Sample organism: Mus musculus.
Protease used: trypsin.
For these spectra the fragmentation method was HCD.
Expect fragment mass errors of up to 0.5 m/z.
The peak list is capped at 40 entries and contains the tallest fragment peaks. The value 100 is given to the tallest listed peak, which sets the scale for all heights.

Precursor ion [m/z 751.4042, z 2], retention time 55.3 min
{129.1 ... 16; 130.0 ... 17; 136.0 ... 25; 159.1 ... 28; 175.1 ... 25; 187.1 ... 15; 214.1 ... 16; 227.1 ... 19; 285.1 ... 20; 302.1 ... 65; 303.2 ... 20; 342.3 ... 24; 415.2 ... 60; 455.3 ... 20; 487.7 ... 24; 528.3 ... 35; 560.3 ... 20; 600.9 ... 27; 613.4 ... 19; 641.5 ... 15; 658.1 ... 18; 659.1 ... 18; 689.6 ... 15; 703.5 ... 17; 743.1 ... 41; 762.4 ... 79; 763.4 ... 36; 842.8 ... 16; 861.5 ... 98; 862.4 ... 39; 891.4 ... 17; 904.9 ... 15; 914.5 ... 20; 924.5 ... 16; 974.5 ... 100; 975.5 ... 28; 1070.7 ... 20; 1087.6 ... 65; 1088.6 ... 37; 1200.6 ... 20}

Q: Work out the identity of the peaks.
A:
  175.1 y1
  303.2 y2
  560.3 y4
  762.4 y6
  861.5 y7
  974.5 y8
  487.7 y8 2+
  1087.6 y9
  1200.6 y10
  600.9 y10 2+
  302.1 b2
  415.2 b3
  528.3 b4
  641.5 b5
  1070.7 y9-NH3
  924.5 b8-H2O
  613.4 a5
  914.5 a8
  285.1 y2-H2O or b2-NH3
  763.4 y6 isotope
  862.4 y7 isotope
  975.5 y8 isotope
  1088.6 y9 isotope

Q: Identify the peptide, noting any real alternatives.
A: WDILLVSDEKQR
Assignment confidence: 0.99